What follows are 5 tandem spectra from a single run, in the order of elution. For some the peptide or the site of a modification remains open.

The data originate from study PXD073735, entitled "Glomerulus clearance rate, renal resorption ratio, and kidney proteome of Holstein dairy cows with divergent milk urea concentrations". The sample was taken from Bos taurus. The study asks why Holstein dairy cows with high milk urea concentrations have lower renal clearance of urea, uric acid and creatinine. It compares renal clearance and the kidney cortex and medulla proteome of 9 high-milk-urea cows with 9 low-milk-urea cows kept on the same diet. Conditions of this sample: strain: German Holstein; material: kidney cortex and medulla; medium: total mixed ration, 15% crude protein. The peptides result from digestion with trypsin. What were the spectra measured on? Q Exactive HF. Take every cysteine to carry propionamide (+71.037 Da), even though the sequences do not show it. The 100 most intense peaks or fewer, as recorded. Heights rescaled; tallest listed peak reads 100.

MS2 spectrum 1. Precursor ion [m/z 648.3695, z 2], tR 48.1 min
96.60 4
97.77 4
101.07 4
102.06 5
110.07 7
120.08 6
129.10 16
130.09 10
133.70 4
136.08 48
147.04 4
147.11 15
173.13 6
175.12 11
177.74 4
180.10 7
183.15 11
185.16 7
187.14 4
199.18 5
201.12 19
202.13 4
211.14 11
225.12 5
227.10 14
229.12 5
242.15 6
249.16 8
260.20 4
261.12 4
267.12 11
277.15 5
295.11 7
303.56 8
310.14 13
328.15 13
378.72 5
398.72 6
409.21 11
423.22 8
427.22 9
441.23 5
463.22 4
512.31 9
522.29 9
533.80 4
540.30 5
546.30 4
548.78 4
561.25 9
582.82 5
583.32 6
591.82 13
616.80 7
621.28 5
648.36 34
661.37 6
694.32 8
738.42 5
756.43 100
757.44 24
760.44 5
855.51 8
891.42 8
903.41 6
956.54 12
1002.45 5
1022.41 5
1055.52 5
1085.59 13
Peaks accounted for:
175.12,y1
546.30,y5
756.43,y7
378.72,y7++
855.51,y8
956.54,y9
1085.59,y10
591.82,y11++
211.14,b2
441.23,b4
540.30,b5
738.42,y7-H2O
582.82,y11-H2O++
583.32,y11-NH3++
423.22,b4-H2O
522.29,b5-H2O
183.15,a2
512.31,a5
310.14,PET-H2O internal
328.15,PET internal
427.22,PETV internal
102.06,E immonium
757.44,y7 isotope
Top candidate: IPETVPLSAVNR
Match confidence: very strong, 99%
Mods: none
Formula: C57H98N16O18
Intensity explained: 44%
Bonds covered: 7 of 11
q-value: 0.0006
Precursor neutral mass: 1294.724 Da

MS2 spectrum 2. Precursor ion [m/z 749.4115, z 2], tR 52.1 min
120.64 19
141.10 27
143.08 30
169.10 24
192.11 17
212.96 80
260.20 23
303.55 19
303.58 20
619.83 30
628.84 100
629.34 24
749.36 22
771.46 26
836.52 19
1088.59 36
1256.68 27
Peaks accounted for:
260.20,y2
771.46,y7
1088.59,y10
1256.68,y12
628.84,y12++
143.08,b2
619.83,y12-H2O++
141.10,PA-CO internal
169.10,PA internal
629.34,y12++ isotope
Top candidate: AAVPATSESPVLDLK
Match confidence: strong, 90%
Mods: none
Formula: C66H112N16O23
Intensity explained: 64%
Bonds covered: 5 of 14
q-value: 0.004
Precursor neutral mass: 1496.808 Da

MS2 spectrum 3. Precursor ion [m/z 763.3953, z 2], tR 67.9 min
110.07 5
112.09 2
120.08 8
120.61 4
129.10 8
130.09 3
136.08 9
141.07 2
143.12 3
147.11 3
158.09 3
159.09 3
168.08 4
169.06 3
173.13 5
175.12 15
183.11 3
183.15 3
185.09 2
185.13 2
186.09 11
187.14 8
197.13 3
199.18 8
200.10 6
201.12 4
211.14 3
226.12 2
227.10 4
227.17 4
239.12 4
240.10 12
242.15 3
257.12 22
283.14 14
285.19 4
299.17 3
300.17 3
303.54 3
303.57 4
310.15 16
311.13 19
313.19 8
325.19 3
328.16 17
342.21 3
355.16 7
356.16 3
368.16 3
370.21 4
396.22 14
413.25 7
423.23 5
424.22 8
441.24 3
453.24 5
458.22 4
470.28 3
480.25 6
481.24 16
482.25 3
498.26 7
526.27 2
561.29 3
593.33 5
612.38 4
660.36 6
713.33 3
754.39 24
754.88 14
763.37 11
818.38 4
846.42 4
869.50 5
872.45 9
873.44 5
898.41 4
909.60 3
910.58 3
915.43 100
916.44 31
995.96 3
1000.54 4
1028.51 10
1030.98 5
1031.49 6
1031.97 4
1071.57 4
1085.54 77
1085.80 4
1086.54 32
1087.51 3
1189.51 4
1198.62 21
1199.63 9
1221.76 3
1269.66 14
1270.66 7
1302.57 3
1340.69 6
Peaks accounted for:
175.12,y1
1085.54,y8
1198.62,y9
1269.66,y10
200.10,b3
257.12,b4
328.16,b5
441.24,b6
158.09,y1-NH3
453.24,y7-NH3++
239.12,b4-H2O
310.15,b5-H2O
423.23,b6-H2O
300.17,a5
413.25,a6
754.39,parent-H2O++
242.15,GAL internal
313.19,AGAL internal
112.09,R-NH3 immonium
136.08,Y immonium
1086.54,y8 isotope
1199.63,y9 isotope
1270.66,y10 isotope
Top candidate: GAAGALM[Dioxidation]VYDITRR
Match confidence: very weak, 35%
Precursor neutral mass: 1524.776 Da

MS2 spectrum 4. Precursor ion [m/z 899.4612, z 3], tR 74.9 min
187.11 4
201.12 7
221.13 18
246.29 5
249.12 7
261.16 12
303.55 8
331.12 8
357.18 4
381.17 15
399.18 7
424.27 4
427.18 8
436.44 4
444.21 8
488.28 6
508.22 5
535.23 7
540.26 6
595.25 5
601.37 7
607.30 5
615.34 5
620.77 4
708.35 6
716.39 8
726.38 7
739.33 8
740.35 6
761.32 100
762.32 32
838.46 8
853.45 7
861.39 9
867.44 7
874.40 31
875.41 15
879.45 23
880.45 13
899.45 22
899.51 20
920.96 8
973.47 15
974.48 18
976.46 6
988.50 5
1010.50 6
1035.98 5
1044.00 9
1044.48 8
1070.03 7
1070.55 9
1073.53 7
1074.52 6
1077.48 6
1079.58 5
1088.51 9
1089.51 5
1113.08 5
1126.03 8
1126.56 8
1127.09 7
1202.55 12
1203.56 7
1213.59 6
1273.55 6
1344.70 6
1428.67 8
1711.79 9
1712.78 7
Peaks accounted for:
535.23,y4
761.32,y6
381.17,y6++
874.40,y7
973.47,y8
1088.51,y9
1202.55,y10
1711.79,y16
1070.03,y20++
331.12,b3
444.21,b4
427.18,b4-NH3
540.26,b5-NH3
726.38,b7-NH3
838.46,b8-H2O
853.45,b17-NH3++
201.12,LS internal
762.32,y6 isotope
875.41,y7 isotope
974.48,y8 isotope
1089.51,y9 isotope
1203.56,y10 isotope
Top candidate: QSDILSVLKPAVGNANDVIPECADR picked at isotope +1
Match confidence: moderate, 65%
Alternatives: QSDILSVLKPAVGN[Deamidated]ANDVIPECADR [very weak, 25%]
The 1 Da shift has two readings: isotope or deamidation.
Precursor neutral mass: 2695.362 Da (M+1 peak)

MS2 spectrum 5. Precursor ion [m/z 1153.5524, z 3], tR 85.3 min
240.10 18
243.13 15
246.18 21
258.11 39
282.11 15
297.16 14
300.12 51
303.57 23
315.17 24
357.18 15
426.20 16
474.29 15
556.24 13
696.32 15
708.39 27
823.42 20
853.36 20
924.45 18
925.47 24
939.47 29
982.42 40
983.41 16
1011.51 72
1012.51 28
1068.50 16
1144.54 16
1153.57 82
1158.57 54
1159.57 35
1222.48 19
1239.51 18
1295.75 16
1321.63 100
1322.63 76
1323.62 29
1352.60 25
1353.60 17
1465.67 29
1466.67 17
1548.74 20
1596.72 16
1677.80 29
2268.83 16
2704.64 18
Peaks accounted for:
246.18,y2
474.29,y4
708.39,y6
823.42,y7
924.45,y8
1011.51,y9
1158.57,y10
1321.63,y11
1548.74,y13
1677.80,y14
939.47,y16++
258.11,b2
853.36,b8
982.42,b9
1239.51,b11
1352.60,b12
1465.67,b13
240.10,b2-H2O
1222.48,b11-NH3
243.13,EL internal
282.11,PSD-H2O internal
297.16,PQA internal
300.12,PSD internal
315.17,INS internal
357.18,EQV internal
426.20,PQAE internal
1012.51,y9 isotope
1159.57,y10 isotope
1322.63,y11 isotope
1323.62,y11 2nd isotope
1353.60,b12 isotope
1466.67,b13 isotope
Top candidate: EQPSDPQAEQELINSIEQVYFSTDSFDIVK picked at isotope +2
Match confidence: very strong, 98%
Mods: none
Formula: C152H230N36O56
Intensity explained: 78%
Bonds covered: 17 of 29
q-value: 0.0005
Precursor neutral mass: 3457.635 Da (M+2 peak)